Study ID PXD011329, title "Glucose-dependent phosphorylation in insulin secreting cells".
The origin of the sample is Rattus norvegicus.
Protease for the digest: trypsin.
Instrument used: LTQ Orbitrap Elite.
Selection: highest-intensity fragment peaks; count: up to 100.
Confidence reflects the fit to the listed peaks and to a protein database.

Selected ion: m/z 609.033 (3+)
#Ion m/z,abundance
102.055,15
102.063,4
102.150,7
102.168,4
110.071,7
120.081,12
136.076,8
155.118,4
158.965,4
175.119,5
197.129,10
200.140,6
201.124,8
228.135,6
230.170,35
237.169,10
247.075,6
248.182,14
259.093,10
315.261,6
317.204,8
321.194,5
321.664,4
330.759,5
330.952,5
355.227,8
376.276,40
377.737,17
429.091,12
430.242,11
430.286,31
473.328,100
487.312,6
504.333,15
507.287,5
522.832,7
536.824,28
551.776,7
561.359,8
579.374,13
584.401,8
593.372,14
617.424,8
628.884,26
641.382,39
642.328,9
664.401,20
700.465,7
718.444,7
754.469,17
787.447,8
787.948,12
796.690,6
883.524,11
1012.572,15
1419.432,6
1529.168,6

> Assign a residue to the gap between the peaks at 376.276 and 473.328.
The spacing of 97.052 matches proline (P), whose residue mass is 97.053.

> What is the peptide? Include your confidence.
#1 (+229.16)-SIPNLEELNIPK(+229.16) (99%)

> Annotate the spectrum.
102.06 is imm E, 230.17 is whole tag, 237.17 is y2²⁺, 317.20 is b1, 376.28 is y1, 430.29 is b2, 473.33 is y2, 641.38 is b4, 700.47 is y4, 754.47 is b5, 883.52 is b6

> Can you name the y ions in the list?
y1, y2 and y4.

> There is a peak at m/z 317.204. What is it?
The peak at m/z 317.204 is the ion b1, which here means the first residue (S), charge 1+.